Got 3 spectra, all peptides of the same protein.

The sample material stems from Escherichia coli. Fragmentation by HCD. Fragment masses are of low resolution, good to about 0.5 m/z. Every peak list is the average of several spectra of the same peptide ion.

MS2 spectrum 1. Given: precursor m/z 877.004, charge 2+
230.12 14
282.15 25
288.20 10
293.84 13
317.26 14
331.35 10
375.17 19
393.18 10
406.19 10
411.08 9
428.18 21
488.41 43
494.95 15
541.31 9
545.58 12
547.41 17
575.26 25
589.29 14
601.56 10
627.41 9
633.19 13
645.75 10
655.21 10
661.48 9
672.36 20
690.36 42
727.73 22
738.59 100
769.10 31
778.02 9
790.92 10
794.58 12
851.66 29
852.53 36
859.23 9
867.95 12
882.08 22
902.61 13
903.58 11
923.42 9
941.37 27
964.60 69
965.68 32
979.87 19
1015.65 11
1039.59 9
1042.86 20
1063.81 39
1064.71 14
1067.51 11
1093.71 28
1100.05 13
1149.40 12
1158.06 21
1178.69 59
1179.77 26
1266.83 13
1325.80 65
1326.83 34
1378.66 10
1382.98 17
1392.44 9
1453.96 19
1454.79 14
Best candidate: PTTQFDVLIHILSLR
Assignment confidence: 0.99
Runners-up: none close
Fragment annotation:
  738.59 y6
  964.60 y8
  1325.80 y11
  1178.69 y10
  488.41 y4
  690.36 b6
  1063.81 y9
  1326.83 y11 iso1
  965.68 y8 iso1
  769.10 y13-18(2+)
  851.66 y7
  1179.77 y10 iso1
  282.15 b3-18
  575.26 b5
  428.18 b4
  672.36 b6-18
  375.17 y3
  1453.96 y12
  1064.71 y9 iso1
  1454.79 y12 iso1
  902.61 b8
  867.95 prec-18(2+)
  1015.65 b9
  288.20 y2
  1378.66 b12
  778.02 y13(2+)

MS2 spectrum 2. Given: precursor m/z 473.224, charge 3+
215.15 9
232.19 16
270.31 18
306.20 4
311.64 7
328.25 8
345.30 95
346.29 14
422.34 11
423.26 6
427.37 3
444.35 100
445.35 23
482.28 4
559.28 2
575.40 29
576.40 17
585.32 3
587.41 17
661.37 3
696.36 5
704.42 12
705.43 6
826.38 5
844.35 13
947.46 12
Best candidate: M(+15.99)SVHDQEMVIGR
Assignment confidence: 0.99
Runners-up: none close
Fragment annotation:
  444.35 y4
  345.30 y3
  575.40 y5
  445.35 y4 iso1
  232.19 y2
  704.42 y6
  947.46 y8
  422.34 b7(2+)
  215.15 y2-17
  328.25 y3-17
  705.43 y6 iso1
  826.38 b7-17
  696.36 b6-18
  306.20 a3
  427.37 y4-17

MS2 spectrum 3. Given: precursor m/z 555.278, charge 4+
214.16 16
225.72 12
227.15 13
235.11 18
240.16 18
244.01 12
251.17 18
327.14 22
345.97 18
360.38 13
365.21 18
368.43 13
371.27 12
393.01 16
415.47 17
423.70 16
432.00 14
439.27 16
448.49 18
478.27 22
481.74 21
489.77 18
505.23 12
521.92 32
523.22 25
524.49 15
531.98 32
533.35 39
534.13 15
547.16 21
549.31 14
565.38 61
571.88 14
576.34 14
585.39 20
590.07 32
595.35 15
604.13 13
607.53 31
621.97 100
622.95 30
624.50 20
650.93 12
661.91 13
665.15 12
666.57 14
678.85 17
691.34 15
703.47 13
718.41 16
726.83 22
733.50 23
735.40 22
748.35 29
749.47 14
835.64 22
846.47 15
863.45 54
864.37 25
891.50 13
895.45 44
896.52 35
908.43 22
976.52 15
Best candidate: LHNIEQQLLSM(+15.99)FGDTDGKR
Assignment confidence: 0.99
Runners-up: none close
Fragment annotation:
  621.97 y11(2+)
  565.38 y10(2+)
  863.45 b7
  895.45 y8
  521.92 y9(2+)
  748.35 y7
  864.37 b7 iso1
  478.27 b4
  735.40 b6
  251.17 b2
  365.21 b3
  718.41 b6-17
  976.52 b8
  691.34 y6
  846.47 b7-17
  576.34 y5
  749.47 y7 iso1
  360.38 y3
  368.43 b6(2+)

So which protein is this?
Dye-decolorizing peroxidase YfeX (yfeX, P76536).

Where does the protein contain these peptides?
PTTQFDVLIHILSLR (88-102), MSVHDQEMVIGR (186-197), LHNIEQQLLSMFGDTDGKR (255-273).

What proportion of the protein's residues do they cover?
46 of 299 residues; coverage 15%.